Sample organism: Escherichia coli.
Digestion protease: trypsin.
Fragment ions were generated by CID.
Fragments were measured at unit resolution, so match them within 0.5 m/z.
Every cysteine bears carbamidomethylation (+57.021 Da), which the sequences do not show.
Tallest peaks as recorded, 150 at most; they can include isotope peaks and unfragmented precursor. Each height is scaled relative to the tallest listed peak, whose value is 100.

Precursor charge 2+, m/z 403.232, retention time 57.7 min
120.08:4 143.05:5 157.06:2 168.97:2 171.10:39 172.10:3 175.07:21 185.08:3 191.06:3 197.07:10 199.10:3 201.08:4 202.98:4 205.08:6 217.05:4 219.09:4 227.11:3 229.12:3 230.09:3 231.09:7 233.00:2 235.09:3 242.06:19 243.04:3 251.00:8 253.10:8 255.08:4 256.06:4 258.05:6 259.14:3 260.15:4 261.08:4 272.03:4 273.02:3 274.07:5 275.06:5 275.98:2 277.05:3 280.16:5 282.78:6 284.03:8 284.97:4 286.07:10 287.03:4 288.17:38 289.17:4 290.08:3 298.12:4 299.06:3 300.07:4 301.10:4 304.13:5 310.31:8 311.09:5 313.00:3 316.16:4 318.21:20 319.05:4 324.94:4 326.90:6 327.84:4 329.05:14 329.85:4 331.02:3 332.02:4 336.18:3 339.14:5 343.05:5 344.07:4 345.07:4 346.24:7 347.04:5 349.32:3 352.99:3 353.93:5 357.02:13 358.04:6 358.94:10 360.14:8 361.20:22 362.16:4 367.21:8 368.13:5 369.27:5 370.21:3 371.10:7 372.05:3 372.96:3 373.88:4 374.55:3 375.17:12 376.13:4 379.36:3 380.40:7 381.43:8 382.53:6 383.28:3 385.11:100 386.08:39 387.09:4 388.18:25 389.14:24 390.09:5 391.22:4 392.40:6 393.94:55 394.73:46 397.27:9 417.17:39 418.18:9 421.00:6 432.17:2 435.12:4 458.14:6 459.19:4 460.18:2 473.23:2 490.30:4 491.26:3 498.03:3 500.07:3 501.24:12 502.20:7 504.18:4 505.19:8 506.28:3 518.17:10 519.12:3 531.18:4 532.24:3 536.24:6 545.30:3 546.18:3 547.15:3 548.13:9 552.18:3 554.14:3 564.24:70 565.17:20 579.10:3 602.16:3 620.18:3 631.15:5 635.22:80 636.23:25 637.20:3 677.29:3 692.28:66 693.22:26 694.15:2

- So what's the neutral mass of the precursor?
  804.449 Da [(m/z − 1.00728) × 2].

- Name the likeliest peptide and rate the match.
  LGAFEIR - firm, 99%

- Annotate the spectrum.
  175.07 = y(1), 288.17 = y(2), 417.17 = y(3), 564.24 = y(4), 635.22 = y(5), 318.21 = y(5)²⁺, 692.28 = y(6), 171.10 = b(2), 242.06 = b(3), 518.17 = b(5), 143.05 = a(2), 361.20 = a(4), 393.94 = precursor-H2O²⁺, 418.18 = y(3) M+1, 519.12 = b(5) M+1, 565.17 = y(4) M+1, 636.23 = y(5) M+1, 693.22 = y(6) M+1

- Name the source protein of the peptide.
  tRNA(Ile)-lysidine synthase (tilS, Q8X8W8), residues 295 to 301.

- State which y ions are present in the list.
  y1, y2, y3, y4, y5 and y6.

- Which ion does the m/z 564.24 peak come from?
  The annotation at m/z 564.24 is y(4), which stands for the last 4 residues (FEIR), charge 1+.

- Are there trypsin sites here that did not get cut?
  There are none.